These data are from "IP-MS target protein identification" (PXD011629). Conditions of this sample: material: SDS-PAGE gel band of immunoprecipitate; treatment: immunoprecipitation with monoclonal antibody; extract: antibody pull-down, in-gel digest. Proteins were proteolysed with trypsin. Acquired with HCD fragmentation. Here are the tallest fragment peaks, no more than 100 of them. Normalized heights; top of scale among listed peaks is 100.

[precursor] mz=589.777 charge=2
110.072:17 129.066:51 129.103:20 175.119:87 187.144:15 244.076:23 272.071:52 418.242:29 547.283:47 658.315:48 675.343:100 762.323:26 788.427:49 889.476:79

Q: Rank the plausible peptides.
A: EC[+57.0215]TIQEKDR
Confidence in the match: 99%

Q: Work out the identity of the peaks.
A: {"y1+": 175.119, "b2-H2O+": 272.071, "y3+": 418.242, "y4+": 547.283, "y5-NH3+": 658.315, "y5+": 675.343, "y6+": 788.427, "y7+": 889.476}